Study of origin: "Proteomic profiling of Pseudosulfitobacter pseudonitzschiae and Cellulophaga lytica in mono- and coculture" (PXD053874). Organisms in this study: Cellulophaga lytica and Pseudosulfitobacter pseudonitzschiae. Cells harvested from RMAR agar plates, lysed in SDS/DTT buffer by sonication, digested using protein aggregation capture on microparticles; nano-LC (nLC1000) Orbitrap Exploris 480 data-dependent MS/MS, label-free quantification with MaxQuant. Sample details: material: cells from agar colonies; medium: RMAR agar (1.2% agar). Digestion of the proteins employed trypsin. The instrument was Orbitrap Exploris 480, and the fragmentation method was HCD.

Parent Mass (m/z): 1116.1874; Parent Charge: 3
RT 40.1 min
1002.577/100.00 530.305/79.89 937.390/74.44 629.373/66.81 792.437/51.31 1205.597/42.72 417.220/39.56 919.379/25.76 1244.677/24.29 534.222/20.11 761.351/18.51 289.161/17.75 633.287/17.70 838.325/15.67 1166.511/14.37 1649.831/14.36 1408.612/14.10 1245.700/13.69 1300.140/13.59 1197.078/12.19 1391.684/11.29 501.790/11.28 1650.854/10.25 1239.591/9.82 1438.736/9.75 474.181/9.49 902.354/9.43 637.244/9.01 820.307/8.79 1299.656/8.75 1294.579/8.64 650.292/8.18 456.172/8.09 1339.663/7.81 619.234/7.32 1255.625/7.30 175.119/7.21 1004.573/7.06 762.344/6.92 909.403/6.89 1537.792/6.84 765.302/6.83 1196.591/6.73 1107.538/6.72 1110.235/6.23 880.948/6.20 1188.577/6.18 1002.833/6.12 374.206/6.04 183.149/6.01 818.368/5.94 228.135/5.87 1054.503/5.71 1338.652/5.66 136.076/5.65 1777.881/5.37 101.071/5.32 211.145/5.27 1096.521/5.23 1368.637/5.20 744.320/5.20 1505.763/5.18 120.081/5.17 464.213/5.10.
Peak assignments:
m/z 175.12: y1
m/z 289.16: y2
m/z 417.22: y3
m/z 530.31: y4
m/z 629.37: y5
m/z 792.44: y6
m/z 1002.58: y8
m/z 501.79: y8²⁺
m/z 1244.68: y10
m/z 1649.83: y14
m/z 1777.88: y15
m/z 1205.60: y21²⁺
m/z 474.18: b5
m/z 637.24: b6
m/z 838.33: b8
m/z 937.39: b9
m/z 880.95: y15-NH3²⁺
m/z 1196.59: y21-H2O²⁺
m/z 1197.08: y21-NH3²⁺
m/z 456.17: b5-H2O
m/z 619.23: b6-H2O
m/z 820.31: b8-H2O
m/z 919.38: b9-H2O
m/z 183.15: int PL-CO
m/z 211.15: int PL
m/z 228.14: int VQ
m/z 374.21: int PLY
m/z 464.21: int YSNV
m/z 534.22: int PSGYE
m/z 633.29: int PSGYEV
m/z 101.07: immonium Q
m/z 120.08: immonium F
m/z 136.08: immonium Y
Suggested sequence: TADGEYSNVPSGYEVQGSNFQNPLYVLQNR
Match probability: 90%
Formula: C146H216N40O51
Precursor error: -4.0 ppm
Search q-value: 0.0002
Protein: TonB-dependent receptor plug (Celly_2141, F0REY7)
Protein positions: 416-445
Precursor neutral mass: 3345.540 Da